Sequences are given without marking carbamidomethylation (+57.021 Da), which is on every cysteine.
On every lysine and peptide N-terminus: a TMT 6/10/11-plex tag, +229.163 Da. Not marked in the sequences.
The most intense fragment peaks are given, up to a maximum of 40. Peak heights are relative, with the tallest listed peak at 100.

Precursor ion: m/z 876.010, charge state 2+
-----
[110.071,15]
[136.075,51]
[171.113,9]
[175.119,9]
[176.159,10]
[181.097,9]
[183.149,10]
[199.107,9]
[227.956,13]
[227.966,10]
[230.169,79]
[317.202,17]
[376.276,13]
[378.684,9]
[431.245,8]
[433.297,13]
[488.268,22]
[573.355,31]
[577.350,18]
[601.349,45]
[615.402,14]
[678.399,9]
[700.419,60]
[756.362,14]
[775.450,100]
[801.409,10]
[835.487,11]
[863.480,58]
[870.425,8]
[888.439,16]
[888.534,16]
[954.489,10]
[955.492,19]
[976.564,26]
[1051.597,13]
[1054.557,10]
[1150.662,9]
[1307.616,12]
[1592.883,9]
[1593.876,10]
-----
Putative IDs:
1. SNGIVYLPTGSGK, probability 99%
PTMs: only the fixed ones | Molecular formula: C73[13C]8H133N17[15N]2O23 | Matched intensity: 75% | Bonds covered: 11 of 12 | Order taken from the database: G10-S11
Peak identities: 136.075 [immonium Y], 171.113 [internal GI], 181.097 [internal PT-H2O], 199.107 [internal PT], 230.169 [whole tag], 317.202 [b1], 376.276 [y1], 431.245 [b2], 433.297 [y2], 488.268 [b3], 573.355 [a4], 577.350 [y4], 601.349 [b4], 678.399 [y5], 700.419 [b5], 775.450 [y6], 835.487 [a6], 863.480 [b6], 888.534 [y7], 976.564 [b7], 1051.597 [y8], 1150.662 [y9]

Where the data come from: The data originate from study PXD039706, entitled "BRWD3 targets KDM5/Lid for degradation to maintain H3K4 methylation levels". Sample from Drosophila melanogaster. Proteins were proteolysed with trypsin. The spectra come from Orbitrap Fusion, and fragmentation was by HCD.